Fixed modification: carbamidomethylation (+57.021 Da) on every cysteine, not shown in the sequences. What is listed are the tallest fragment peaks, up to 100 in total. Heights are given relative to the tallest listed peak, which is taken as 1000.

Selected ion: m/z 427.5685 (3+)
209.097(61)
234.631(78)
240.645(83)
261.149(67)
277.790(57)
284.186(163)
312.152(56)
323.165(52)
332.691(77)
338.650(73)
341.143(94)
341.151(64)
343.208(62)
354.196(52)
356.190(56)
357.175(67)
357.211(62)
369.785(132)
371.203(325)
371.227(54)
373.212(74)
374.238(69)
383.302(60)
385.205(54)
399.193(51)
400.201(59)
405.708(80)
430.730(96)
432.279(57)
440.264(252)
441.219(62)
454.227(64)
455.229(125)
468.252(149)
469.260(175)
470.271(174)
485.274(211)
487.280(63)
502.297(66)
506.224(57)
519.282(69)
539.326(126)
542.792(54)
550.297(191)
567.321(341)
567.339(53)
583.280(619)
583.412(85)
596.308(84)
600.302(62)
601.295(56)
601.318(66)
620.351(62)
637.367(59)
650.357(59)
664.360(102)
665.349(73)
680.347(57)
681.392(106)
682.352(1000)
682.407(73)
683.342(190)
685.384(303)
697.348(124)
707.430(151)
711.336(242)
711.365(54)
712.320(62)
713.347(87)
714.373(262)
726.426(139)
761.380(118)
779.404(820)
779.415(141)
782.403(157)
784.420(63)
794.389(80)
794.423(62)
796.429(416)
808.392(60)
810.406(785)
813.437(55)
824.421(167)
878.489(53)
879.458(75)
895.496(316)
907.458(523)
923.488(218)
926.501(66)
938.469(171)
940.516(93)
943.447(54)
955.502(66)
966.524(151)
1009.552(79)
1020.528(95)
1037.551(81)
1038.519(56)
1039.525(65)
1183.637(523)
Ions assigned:
261.149  y2
374.238  y3
502.297  y4
714.373  y6
813.437  y7
485.274  y8^2
542.792  y9^2
1183.637  y10
312.152  b3
468.252  b4
234.631  b4^2
567.321  b5
332.691  b6^2
779.404  b7
907.458  b8
454.227  b8^2
1020.528  b9
357.211  y3-NH3
600.302  y5-NH3
697.348  y6-NH3
796.429  y7-NH3
550.297  b5-NH3
761.380  b7-H2O
539.326  a5
879.458  a8
341.143  int(PDQ)
356.190  int(QLN)
357.175  int(DQL)
371.203  int(VDR)
470.271  int(VDRV)
Peptide candidates:
  PVDRVPDQLNK: 0.99
Elemental formula: C55H93N17O18; Mass error: -3.7 ppm; Share of listed intensity explained: 38%; Source protein: Zona pellucida sperm-binding protein 3 (ZP3, P48830); Protein positions: 287-297; Protein's organism: Bos taurus; Observed mass: 1279.684 Da; Specificity: one end was not made by the enzyme; Order not shown by the fragments: N10-K11

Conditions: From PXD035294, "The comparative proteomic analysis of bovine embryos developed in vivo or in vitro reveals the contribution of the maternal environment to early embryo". Biological source: Bos taurus. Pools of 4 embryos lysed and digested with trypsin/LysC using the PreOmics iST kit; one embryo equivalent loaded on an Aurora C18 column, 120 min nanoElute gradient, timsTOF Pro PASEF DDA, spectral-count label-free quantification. Sample details: material: pool of 4 embryos; time: blastocyst. Protein digestion was performed with trypsin. Mass spectrometer used: timsTOF.